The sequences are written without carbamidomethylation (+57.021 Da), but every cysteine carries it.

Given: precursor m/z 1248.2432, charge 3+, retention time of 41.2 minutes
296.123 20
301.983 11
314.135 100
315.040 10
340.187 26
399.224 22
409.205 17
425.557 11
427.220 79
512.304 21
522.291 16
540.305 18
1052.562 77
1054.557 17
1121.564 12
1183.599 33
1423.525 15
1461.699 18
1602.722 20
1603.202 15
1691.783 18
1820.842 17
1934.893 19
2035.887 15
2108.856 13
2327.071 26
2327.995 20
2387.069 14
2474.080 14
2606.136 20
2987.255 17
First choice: SPELIGAGDQGIMFGYATDETENYMPLTHHYATL, probability 0.90
Modifications: none | Chemical formula: C166H244N40O55S2 | Backbone bonds with an ion: 9 of 33 | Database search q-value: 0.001 | Neutral mass: 3741.708 Da | Specificity: one end was not made by the enzyme | Order not shown by the fragments: S1-E3, G6-M13, G15-A17, D19-Y24, P26-L34
Fragment ions:
b3-H2O 296.12
b3 314.14
int PEL 340.19
a4 399.22
b4-H2O 409.21
b4 427.22
b5-H2O 522.29
b5 540.31
y9 1052.56
b12-NH3 1121.56
y10 1183.60
y16 1934.89
y17 2035.89
y20 2327.07
y21 2474.08

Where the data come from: Cleavage enzyme: trypsin. These are HCD spectra.